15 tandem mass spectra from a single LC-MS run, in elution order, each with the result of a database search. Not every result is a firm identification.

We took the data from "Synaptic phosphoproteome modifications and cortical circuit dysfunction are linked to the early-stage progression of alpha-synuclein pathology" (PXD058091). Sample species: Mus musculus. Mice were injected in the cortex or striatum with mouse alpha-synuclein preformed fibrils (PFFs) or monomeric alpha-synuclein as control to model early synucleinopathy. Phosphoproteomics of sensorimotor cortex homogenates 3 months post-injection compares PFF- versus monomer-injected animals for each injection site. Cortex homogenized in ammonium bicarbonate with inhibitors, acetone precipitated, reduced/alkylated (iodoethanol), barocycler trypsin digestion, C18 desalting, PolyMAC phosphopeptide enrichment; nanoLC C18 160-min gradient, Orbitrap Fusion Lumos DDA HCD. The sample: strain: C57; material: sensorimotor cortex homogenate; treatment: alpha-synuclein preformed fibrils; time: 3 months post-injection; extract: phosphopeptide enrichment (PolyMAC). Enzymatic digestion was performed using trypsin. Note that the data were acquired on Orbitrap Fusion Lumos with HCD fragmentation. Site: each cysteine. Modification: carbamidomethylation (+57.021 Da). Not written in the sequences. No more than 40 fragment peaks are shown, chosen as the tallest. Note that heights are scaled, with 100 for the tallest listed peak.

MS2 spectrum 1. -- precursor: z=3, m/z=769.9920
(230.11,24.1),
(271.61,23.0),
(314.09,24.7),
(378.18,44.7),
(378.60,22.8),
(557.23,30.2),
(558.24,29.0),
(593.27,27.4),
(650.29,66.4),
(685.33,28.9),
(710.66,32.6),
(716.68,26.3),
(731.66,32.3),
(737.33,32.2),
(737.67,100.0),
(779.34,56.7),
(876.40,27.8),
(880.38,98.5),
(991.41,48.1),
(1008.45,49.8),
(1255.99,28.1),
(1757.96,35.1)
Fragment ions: [(378.18, "y3"), (557.23, "b5-H3PO4"), (593.27, "y5"), (650.29, "y6"), (685.33, "b6-H3PO4"), (737.33, "parent-H3PO4^3"), (779.34, "y7"), (880.38, "y8"), (991.41, "y9-NH3"), (1008.45, "y9")]
Interpretation: RS[Phospho]SEDKQEM[Oxidation]LQTEGSQCAK (possible); or RSS[Phospho]EDKQEM[Oxidation]LQTEGSQCAK (possible)

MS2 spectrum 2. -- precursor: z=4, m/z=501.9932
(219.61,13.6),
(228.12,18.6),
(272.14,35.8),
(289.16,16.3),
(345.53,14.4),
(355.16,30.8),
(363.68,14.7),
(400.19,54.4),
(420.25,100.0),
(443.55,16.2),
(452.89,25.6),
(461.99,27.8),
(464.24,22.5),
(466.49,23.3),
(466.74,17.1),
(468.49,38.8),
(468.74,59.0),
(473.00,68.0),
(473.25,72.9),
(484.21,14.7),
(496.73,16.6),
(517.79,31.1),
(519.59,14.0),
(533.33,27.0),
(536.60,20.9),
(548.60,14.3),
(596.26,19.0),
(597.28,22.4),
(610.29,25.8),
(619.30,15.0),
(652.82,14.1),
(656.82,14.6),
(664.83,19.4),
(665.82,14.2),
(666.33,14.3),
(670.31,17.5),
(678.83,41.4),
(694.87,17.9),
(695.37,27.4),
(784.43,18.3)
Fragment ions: [(272.14, "b2"), (345.53, "y9^3"), (400.19, "b3"), (420.25, "y4"), (484.21, "b4-NH3"), (517.79, "y9^2"), (533.33, "y5"), (619.30, "b11-H3PO4^2"), (784.43, "y7")]
Interpretation: RDQTTS[Phospho]TTHINHISSVK (unlikely); or RDQTT[Phospho]STTHINHISSVK (unlikely); or RDQT[Phospho]TSTTHINHISSVK (unlikely); or RDQTTST[Phospho]THINHISSVK (unlikely)

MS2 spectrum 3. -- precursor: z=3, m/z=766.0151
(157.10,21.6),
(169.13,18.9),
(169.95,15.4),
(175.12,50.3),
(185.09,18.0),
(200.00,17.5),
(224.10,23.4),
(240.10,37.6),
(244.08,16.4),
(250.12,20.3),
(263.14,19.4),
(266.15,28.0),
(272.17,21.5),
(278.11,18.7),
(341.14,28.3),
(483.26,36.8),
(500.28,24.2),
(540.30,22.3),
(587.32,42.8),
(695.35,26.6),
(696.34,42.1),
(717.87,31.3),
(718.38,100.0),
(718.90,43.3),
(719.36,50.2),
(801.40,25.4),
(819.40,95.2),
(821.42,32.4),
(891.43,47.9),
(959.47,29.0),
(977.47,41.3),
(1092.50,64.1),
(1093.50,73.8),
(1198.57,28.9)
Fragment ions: [(157.10, "int(SP-CO)"), (175.12, "y1"), (185.09, "int(SP)"), (240.10, "b2-NH3"), (341.14, "b3-NH3"), (483.26, "y4-NH3"), (500.28, "y4"), (587.32, "y5"), (695.35, "b6-H2O"), (696.34, "b6-NH3"), (801.40, "y7-H2O"), (819.40, "y7"), (959.47, "y9-H2O"), (977.47, "y9"), (1092.50, "y10"), (1093.50, "y10 iso1")]
Interpretation: QQTQQVQS[Phospho]PVDSATMSPVER (probable)
Mods: phosphorylation on S8
Order not fixed by the main ion series: Q1-V10, S12-A13, T14-M15, P17-E19

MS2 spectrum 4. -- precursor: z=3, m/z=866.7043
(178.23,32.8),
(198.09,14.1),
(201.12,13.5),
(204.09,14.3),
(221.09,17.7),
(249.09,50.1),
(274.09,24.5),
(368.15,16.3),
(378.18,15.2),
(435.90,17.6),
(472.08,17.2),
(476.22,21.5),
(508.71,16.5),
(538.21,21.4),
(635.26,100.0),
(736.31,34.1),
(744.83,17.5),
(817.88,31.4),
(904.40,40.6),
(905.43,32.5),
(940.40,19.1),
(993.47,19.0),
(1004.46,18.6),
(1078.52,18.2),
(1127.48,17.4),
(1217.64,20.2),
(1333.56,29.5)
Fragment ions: [(201.12, "y2-NH3"), (221.09, "a2"), (249.09, "b2"), (378.18, "y3"), (476.22, "b4"), (538.21, "y4"), (635.26, "y5"), (736.31, "y6"), (904.40, "y8"), (1333.56, "y12-H3PO4")]
Interpretation: M[Oxidation]TNLQAAQGHVSCLS[Phospho]PATPCCAK (probable)
Mods: oxidation on M1 and phosphorylation on S15
Order not fixed by the main ion series: M1-T2, N3-L4, Q5-S15, P16-A17, C21-K23

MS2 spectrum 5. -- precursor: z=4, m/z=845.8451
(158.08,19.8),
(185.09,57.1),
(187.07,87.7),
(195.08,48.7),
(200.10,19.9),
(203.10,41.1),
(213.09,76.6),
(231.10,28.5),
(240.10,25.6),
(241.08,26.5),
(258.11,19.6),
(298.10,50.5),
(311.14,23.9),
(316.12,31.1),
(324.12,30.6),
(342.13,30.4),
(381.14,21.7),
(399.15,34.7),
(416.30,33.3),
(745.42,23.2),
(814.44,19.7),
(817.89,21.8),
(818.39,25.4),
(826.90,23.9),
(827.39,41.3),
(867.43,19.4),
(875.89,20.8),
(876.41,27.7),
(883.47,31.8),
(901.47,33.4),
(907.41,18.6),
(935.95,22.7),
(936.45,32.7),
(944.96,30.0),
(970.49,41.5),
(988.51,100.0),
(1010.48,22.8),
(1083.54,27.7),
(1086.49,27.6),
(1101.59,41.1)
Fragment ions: [(203.10, "a2"), (213.09, "b2-H2O"), (231.10, "b2"), (298.10, "int(EGE-H2O)"), (316.12, "int(EGE)"), (342.13, "b3-H2O"), (399.15, "b4-H2O"), (416.30, "y3"), (745.42, "y6"), (814.44, "y7-H3PO4"), (875.89, "y15-H3PO4^2"), (901.47, "y8-H3PO4"), (988.51, "y9-H3PO4"), (1086.49, "y9"), (1101.59, "y10-H3PO4")]
Interpretation: ETEGEEQAQYMHVGS[Phospho]CQHLSSS[Phospho]AEELRK (likely); or ETEGEEQAQYMHVGS[Phospho]CQHLSS[Phospho]SAEELRK (unlikely)

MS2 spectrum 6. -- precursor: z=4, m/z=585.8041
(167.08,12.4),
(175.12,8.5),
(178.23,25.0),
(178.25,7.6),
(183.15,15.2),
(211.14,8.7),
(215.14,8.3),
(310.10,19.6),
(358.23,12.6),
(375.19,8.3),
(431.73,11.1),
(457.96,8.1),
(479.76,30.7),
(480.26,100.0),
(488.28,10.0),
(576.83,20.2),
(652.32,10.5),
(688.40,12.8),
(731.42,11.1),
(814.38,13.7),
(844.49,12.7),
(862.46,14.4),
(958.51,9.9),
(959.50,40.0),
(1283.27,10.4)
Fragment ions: [(375.19, "y6^2"), (431.73, "y7^2"), (480.26, "y8^2"), (862.46, "y7"), (959.50, "y8")]
Interpretation: GFLEKEAAIVS[Phospho]RPLNPFM[Oxidation]PK (possible)

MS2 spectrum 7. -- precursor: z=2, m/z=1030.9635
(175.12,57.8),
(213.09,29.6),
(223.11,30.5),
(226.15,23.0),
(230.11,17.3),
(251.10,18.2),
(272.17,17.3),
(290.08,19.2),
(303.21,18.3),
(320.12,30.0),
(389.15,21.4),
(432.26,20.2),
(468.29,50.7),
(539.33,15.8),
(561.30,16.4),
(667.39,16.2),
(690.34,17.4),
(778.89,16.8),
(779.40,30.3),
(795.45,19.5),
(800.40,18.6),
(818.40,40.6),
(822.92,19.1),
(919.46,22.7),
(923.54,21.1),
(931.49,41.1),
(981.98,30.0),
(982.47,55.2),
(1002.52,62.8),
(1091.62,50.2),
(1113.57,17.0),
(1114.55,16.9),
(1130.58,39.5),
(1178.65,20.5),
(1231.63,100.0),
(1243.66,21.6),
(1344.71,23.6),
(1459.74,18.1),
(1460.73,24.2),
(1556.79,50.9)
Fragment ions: [(175.12, "y1"), (213.09, "int(PD)"), (223.11, "a2"), (230.11, "int(TQ)"), (251.10, "b2"), (303.21, "y2"), (320.12, "b3-H2O"), (432.26, "y3"), (561.30, "y4"), (690.34, "y5"), (778.89, "y13^2"), (779.40, "y13^2 iso1"), (818.40, "y6"), (931.49, "y7"), (981.98, "parent-H3PO4^2"), (982.47, "parent-H3PO4^2 iso1"), (1002.52, "y8"), (1130.58, "y9"), (1231.63, "y10"), (1344.71, "y11"), (1459.74, "y12"), (1460.73, "y12 iso1"), (1556.79, "y13")]
Interpretation: SYSS[Phospho]PDITQALQEEEKR (possible); or SYS[Phospho]SPDITQALQEEEKR (unlikely)

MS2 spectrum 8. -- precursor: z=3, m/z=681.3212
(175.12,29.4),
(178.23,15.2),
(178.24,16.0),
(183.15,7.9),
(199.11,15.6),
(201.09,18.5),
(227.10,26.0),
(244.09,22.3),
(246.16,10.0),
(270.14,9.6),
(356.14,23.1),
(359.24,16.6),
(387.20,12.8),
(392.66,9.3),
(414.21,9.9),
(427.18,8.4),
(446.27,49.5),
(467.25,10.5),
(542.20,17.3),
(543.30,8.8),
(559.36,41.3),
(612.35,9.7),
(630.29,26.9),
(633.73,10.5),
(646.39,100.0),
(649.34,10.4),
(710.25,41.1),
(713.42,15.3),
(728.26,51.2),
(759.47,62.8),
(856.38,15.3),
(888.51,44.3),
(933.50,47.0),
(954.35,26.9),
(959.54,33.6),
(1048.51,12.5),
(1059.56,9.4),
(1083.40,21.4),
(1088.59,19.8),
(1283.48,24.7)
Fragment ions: [(175.12, "y1"), (199.11, "int(EP-CO)"), (201.09, "int(EA)"), (227.10, "int(EP)"), (246.16, "y2"), (356.14, "int(EPE)"), (359.24, "y3"), (414.21, "b4-H3PO4"), (427.18, "int(PEEA)"), (446.27, "y4"), (542.20, "b9^2"), (559.36, "y5"), (630.29, "b6-H3PO4"), (633.73, "b11-NH3^2"), (646.39, "y6"), (710.25, "b6-H2O"), (728.26, "b6"), (759.47, "y7"), (856.38, "b8-H3PO4"), (888.51, "y8"), (954.35, "b8"), (959.54, "y9"), (1083.40, "b9"), (1088.59, "y10"), (1283.48, "b11")]
Interpretation: SRS[Phospho]TSEPEEAELSLSLAR (likely); or S[Phospho]RSTSEPEEAELSLSLAR (unlikely)

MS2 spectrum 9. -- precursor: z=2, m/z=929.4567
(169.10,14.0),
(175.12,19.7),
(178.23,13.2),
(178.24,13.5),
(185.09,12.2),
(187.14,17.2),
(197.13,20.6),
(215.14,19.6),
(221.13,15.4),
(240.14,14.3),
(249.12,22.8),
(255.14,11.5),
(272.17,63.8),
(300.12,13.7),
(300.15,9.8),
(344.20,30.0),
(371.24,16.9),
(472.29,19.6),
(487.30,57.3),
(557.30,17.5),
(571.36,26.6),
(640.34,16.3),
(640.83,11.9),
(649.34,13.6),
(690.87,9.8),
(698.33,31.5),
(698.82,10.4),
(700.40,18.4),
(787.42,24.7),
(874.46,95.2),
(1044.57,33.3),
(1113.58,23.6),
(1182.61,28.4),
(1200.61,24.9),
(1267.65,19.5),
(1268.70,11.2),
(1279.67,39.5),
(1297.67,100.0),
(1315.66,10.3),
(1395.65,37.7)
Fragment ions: [(175.12, "y1"), (185.09, "int(PS)"), (187.14, "a2"), (197.13, "b2-H2O"), (215.14, "b2"), (221.13, "int(TF-CO)"), (249.12, "int(TF)"), (255.14, "y2-NH3"), (272.17, "y2"), (344.20, "b3-H2O"), (371.24, "y3"), (472.29, "y4"), (557.30, "y11-H3PO4^2"), (571.36, "y5"), (649.34, "y13-H3PO4^2"), (698.33, "y13^2"), (700.40, "y6"), (787.42, "y7"), (874.46, "y8"), (1044.57, "y10"), (1113.58, "y11-H3PO4"), (1200.61, "y12-H3PO4"), (1297.67, "y13-H3PO4"), (1395.65, "y13")]
Interpretation: ITFTPSS[Phospho]GISSEVTVPR (probable)
Mods: phosphorylation on S7
Order not fixed by the main ion series: I1-T2, F3-T4, P5-S7, G8-I9

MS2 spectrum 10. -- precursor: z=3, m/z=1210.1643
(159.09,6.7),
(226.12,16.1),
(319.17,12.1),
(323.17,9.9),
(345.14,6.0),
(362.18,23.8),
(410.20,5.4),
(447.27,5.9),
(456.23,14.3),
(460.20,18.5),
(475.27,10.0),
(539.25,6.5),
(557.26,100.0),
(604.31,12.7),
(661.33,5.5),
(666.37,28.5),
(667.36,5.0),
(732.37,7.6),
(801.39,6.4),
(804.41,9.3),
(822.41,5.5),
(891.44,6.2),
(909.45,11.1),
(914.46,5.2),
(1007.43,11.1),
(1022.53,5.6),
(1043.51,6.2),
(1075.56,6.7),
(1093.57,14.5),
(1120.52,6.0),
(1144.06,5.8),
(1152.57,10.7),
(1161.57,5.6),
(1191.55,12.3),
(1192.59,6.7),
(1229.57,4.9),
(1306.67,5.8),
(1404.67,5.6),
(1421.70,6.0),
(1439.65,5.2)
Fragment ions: [(226.12, "int(QP)"), (323.17, "int(QPP)"), (345.14, "y3-H2O"), (362.18, "b3"), (410.20, "int(PPQS)"), (447.27, "a4"), (460.20, "y4"), (475.27, "b4"), (539.25, "y5-H2O"), (557.26, "y5"), (604.31, "b5"), (661.33, "b6"), (732.37, "b7"), (801.39, "b8-H3PO4"), (914.46, "b9-H3PO4"), (1043.51, "b10-H3PO4")]
Interpretation: [Gln->pyro-Glu]-QLHIEGAS[Phospho]LELSDDDTESKTS[Phospho]DVNDTQPPQSE (unlikely); or [Gln->pyro-Glu]-QLHIEGAS[Phospho]LELSDDDTES[Phospho]KTSDVNDTQPPQSE (unlikely); or [Gln->pyro-Glu]-QLHIEGAS[Phospho]LELS[Phospho]DDDTESKTSDVNDTQPPQSE (unlikely); or [Gln->pyro-Glu]-QLHIEGAS[Phospho]LELSDDDTESKTSDVNDT[Phospho]QPPQSE (unlikely)

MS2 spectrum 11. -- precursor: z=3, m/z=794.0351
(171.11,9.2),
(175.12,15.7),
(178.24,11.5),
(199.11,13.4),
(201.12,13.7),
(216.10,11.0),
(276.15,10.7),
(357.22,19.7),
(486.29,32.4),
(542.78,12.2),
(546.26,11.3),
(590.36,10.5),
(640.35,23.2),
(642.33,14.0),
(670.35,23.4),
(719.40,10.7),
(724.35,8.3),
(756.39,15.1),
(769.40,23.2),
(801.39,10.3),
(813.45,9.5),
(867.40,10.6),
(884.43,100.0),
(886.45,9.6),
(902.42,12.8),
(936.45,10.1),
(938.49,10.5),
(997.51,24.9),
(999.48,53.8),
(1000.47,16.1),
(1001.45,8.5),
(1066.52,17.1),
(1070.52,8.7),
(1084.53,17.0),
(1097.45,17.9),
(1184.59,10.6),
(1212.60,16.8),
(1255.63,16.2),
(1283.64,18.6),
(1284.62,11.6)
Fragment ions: [(171.11, "int(PT-CO)"), (199.11, "int(PT)"), (201.12, "int(LS)"), (216.10, "int(SQ)"), (276.15, "y2"), (357.22, "b3"), (486.29, "y4"), (542.78, "b9^2"), (640.35, "b5"), (642.33, "b11^2"), (769.40, "b6"), (801.39, "y7-H3PO4"), (867.40, "b7-NH3"), (884.43, "b7"), (902.42, "y8-H3PO4"), (997.51, "b8"), (999.48, "y9-H3PO4"), (1066.52, "b9-H2O"), (1070.52, "y10-H3PO4"), (1084.53, "b9"), (1097.45, "y9"), (1212.60, "b10"), (1283.64, "b11")]
Interpretation: RLSPWEDLSQAPTMDS[Phospho]PLEK (confident)
Mods: phosphorylation on S16
Order not fixed by the main ion series: R1-S3, P4-W5, P12-S16, P17-L18, E19-K20

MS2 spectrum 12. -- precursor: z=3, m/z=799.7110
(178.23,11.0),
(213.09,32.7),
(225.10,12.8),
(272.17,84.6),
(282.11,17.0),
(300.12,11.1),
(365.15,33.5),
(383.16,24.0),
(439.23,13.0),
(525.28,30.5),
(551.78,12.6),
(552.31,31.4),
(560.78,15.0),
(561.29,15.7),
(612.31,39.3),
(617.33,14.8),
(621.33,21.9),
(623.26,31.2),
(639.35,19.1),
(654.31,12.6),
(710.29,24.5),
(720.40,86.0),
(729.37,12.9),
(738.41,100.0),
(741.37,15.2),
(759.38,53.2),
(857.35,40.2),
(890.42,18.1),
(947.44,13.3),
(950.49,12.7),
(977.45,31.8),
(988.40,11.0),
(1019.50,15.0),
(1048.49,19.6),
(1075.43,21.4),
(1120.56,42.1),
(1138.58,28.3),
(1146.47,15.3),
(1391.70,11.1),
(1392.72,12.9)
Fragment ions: [(213.09, "int(PD)"), (225.10, "b2"), (272.17, "y2"), (282.11, "int(PDS-H2O)"), (300.12, "int(PDS)"), (439.23, "b4"), (525.28, "y5-H3PO4"), (552.31, "b5"), (560.78, "b11-H2O^2"), (561.29, "b11-H2O^2 iso1"), (612.31, "y6-H3PO4"), (617.33, "b12-H2O^2"), (621.33, "b6-H2O"), (623.26, "y5"), (639.35, "b6"), (710.29, "y6"), (720.40, "b7-H2O"), (738.41, "b7"), (759.38, "y7-H3PO4"), (857.35, "y7"), (890.42, "y8-H3PO4"), (950.49, "b9"), (977.45, "y9-H3PO4"), (988.40, "y8"), (1048.49, "y10-H3PO4"), (1075.43, "y9"), (1120.56, "b11-H2O"), (1138.58, "b11"), (1146.47, "y10")]
Interpretation: HSTLLSVPDSTLASMFSPSS[Phospho]PR (probable); or HSTLLSVPDSTLASMFSPS[Phospho]SPR (unlikely)
Mods: phosphorylation on S20
Order not fixed by the main ion series: H1-S2, T3-L4, P8-D9, S10-T11, P18-S20, P21-R22

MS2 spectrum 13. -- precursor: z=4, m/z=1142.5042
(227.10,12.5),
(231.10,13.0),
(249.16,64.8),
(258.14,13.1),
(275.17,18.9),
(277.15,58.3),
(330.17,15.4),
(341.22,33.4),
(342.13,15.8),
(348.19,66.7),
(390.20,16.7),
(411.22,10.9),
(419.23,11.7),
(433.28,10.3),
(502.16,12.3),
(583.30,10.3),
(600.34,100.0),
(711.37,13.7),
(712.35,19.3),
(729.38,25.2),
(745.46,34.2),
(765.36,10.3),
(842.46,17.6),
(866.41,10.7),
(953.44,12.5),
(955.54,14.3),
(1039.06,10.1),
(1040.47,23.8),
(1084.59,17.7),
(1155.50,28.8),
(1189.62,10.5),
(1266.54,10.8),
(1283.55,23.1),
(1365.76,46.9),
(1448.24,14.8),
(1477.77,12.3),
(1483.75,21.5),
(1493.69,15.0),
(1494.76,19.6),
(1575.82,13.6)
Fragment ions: [(765.36, "y6"), (866.41, "y7"), (953.44, "y8"), (1040.47, "y9"), (1155.50, "y10"), (1266.54, "y11-NH3"), (1283.55, "y11"), (1493.69, "y13")]
Interpretation: EIAS[Phospho]PSS[Phospho]PVKVEVTITDQALESMPEDCPIQDSSTTMQTER (unlikely); or EIAS[Phospho]PSSPVKVEVTITDQALES[Phospho]MPEDCPIQDSSTTMQTER (unlikely); or EIAS[Phospho]PS[Phospho]SPVKVEVTITDQALESMPEDCPIQDSSTTMQTER (unlikely)
Looks chimeric with: YIAIASTTVETAEPEKEVEPALELLEPIDQK, charge 3, m/z 1142.93; its peaks: y2 275.17, b2 277.15, b3 348.19, y3 390.20, y5 600.34, y6 729.38, y7 842.46, y8 955.54, y9 1084.59, y12 1365.76

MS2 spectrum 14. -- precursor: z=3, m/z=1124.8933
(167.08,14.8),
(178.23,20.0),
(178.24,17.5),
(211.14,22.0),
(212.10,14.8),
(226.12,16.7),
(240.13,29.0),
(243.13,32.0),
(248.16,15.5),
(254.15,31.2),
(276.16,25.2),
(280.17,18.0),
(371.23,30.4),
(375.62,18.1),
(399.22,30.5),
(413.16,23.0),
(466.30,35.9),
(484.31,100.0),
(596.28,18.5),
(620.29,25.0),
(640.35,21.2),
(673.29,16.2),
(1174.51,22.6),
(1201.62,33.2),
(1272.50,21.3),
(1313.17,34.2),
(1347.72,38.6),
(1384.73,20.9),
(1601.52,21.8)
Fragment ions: [(243.13, "b2"), (254.15, "int(GPV)"), (276.16, "y2"), (371.23, "b3"), (466.30, "b4-H2O"), (484.31, "b4"), (620.29, "y5"), (1201.62, "y11")]
Interpretation: IEKLPSIS[Phospho]DLDSIFGPVLS[Phospho]PKSVAVNTEEK (unlikely); or IEKLPSISDLDS[Phospho]IFGPVLS[Phospho]PKSVAVNTEEK (unlikely); or IEKLPS[Phospho]ISDLDSIFGPVLS[Phospho]PKSVAVNTEEK (unlikely); or IEKLPSISDLDSIFGPVLS[Phospho]PKS[Phospho]VAVNTEEK (unlikely)

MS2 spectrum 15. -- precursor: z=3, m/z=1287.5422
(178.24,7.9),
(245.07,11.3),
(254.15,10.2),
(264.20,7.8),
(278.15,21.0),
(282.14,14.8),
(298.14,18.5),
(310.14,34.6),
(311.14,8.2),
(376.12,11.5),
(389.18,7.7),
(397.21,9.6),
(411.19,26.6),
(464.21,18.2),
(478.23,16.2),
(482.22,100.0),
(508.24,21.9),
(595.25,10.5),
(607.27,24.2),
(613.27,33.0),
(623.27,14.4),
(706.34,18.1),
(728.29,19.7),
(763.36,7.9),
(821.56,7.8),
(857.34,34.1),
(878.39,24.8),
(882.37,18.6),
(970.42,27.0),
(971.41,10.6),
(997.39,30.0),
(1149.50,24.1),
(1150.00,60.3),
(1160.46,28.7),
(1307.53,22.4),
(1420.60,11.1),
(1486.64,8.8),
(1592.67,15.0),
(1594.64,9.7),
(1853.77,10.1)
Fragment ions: [(245.07, "int(DE)"), (254.15, "a3"), (278.15, "y2"), (282.14, "b3"), (298.14, "int(PAE)"), (310.14, "int(PPD)"), (311.14, "int(FY)"), (376.12, "int(MDE)"), (389.18, "y3-H2O"), (397.21, "int(PAEV)"), (411.19, "b4"), (464.21, "b5-H2O"), (478.23, "int(PPDPA)"), (482.22, "b5"), (508.24, "y4"), (595.25, "b6-H2O"), (607.27, "int(PPDPAE)"), (613.27, "b6"), (623.27, "y5"), (728.29, "b7"), (857.34, "b8"), (882.37, "y7"), (970.42, "b9"), (997.39, "y8"), (1149.50, "y20^2"), (1150.00, "y20^2 iso1"), (1160.46, "y9"), (1307.53, "y10"), (1420.60, "y11"), (1592.67, "y13")]
Interpretation: [Gln->pyro-Glu]-QGLEAMDEILSS[Phospho]PEPPDPAEVGDLFYDCVDTEMK (likely); or [Gln->pyro-Glu]-QGLEAMDEILS[Phospho]SPEPPDPAEVGDLFYDCVDTEMK (unlikely)